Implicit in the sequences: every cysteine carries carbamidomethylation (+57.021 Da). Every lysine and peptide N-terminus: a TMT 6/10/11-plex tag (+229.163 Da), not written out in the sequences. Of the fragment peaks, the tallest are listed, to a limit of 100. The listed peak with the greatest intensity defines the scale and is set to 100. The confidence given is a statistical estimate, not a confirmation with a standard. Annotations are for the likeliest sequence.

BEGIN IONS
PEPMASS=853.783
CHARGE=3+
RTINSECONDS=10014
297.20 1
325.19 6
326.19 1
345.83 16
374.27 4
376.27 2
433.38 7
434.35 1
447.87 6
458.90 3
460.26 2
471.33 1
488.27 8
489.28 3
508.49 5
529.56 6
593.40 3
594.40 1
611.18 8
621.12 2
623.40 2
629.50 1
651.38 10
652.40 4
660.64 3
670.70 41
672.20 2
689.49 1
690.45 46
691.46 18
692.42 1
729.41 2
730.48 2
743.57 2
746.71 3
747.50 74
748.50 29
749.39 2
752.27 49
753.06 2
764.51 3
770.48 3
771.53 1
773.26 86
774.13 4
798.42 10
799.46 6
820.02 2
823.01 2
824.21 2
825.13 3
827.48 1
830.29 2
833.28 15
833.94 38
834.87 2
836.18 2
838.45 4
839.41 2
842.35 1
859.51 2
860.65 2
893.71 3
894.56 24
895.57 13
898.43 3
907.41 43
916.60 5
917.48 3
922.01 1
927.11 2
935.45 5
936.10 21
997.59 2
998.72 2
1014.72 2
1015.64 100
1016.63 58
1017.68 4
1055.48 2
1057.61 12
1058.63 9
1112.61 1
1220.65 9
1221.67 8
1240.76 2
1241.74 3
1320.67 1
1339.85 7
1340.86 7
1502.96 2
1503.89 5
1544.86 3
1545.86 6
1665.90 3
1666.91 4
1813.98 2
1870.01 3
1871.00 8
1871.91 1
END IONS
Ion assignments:
- y2, 433.38
- y3, 593.40
- y4, 690.45
- y4++, 345.83
- y5, 747.50
- y5++, 374.27
- y6, 894.56
- y6++, 447.87
- y7, 1057.61
- y8, 1220.65
- y8++, 611.18
- y9++, 660.64
- y11, 1544.86
- y11++, 773.26
- b2, 471.33
- b4, 629.50
- b6, 859.51
- b7, 916.60
- b8, 1015.64
- b10, 1240.76
- b10++, 621.12
- b11, 1339.85
- b11++, 670.70
- b12, 1502.96
- b12++, 752.27
- b13, 1665.90
- b13++, 833.94
- b14++, 907.41
- b15, 1870.01
- y9-H2O++, 651.38
- b8-H2O, 997.59
- y2 iso1, 434.35
- y3 iso1, 594.40
- y4 iso1, 691.46
- y5 iso1, 748.50
- y6 iso1, 895.57
- b7 iso1, 917.48
- b8-H2O iso1, 998.72
- b8 iso1, 1016.63
- y7 iso1, 1058.63
- y8 iso1, 1221.67
- b11 iso1, 1340.86
- b13 iso1, 1666.91
Call: QLSATEGVPQVYYFGPCGK (firm, 99%)
PTMs: only the fixed ones | Theoretical neutral mass: 2558.3245 Da | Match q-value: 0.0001 | From protein: Casein kinase I isoform gamma-2 (CSNK1G2, P78368) | Neutral mass: 2558.327 Da

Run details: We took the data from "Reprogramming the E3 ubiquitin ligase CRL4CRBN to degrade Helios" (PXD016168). Derived from Homo sapiens. Recorded for this sample: run type: fraction series; strain: Jurkat; material: cells; health: T-cell acute lymphoblastic leukemia cell line; time: 4 hours; tmt channels: vehicle (DMSO) x3, ALV1 1 µM, ALV2 1 µM; fraction: 14. Protease for the digest: trypsin. The fragmentation method was CID, and the measurements were made on Orbitrap Fusion Lumos. Fragments were measured at unit resolution, so match them within 0.5 m/z.